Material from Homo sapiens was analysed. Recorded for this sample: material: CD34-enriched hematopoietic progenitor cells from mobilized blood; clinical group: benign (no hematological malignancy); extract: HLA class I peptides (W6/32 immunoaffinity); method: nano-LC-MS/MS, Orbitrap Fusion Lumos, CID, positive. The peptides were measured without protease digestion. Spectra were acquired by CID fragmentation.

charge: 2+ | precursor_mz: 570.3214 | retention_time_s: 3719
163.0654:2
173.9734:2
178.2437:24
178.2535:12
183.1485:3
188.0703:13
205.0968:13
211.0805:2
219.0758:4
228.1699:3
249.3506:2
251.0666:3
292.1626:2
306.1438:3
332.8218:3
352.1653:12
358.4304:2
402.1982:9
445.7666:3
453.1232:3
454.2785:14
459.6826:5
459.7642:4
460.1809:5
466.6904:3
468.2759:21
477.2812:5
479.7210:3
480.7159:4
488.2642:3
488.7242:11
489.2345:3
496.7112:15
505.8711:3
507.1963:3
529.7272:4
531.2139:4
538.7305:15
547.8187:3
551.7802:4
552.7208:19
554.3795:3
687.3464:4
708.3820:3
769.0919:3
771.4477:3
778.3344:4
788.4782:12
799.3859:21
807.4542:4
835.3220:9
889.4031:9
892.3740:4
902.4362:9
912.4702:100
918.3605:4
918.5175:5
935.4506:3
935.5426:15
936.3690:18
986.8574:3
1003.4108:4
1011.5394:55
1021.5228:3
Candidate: KVLGRSFFW (confident)
Modified residues: none; Formula: C57H82N14O11; Mass error: -0.4 ppm; Matched intensity: 47%; Bonds covered: 6 of 8; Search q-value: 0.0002; Neutral mass: 1138.628 Da; Order not shown by the fragments: G4-R5, S6-F7
Matched peaks: y1 205.0968, b2 228.1699, y2 352.1653, b8-NH3²⁺ 459.7642, b8²⁺ 468.2759, b5 554.3795, b7-NH3 771.4477, b7 788.4782, y6 799.3859, y7 912.4702, b8-NH3 918.5175, b8 935.5426, y8 1011.5394
Probably co-isolated: M[+15.9949]TNGFHMTW/2 at m/z 570.73, with y2 306.1438, y6 778.3344, b7 835.3220, y7 892.3740, b8 936.3690